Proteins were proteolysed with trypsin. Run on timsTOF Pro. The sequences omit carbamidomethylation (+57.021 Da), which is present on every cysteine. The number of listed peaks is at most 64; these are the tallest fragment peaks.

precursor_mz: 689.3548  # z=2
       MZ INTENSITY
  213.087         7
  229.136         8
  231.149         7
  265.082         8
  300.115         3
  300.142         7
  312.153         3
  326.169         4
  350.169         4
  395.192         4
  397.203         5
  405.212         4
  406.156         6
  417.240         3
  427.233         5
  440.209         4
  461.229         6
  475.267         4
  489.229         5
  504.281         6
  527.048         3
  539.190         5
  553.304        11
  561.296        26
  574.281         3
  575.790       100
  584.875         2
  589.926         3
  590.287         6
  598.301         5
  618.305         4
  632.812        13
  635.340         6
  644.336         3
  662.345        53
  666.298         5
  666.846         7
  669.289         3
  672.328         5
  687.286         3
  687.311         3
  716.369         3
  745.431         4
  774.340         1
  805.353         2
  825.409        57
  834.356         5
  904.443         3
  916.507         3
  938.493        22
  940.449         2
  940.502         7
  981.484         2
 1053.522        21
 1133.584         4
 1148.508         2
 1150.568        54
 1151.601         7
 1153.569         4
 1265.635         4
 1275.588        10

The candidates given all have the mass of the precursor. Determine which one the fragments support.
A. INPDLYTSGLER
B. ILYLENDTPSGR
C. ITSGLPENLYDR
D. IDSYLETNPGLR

A, that is, INPDLYTSGLER. For the b and y ions, the match counts are 13 for A, 1 for B, 1 for C and 1 for D.

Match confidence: very strong, 99%
What each peak is:
417.24	y3
561.30	y5
662.35	y6
825.41	y7
938.49	y8
1053.52	y9
1150.57	y10
575.79	y10++
632.81	y11++
440.21	b4
553.30	b5
716.37	b6
904.44	b8
644.34	y6-H2O
461.23	y8-NH3++
213.09	internal PD
326.17	internal PDL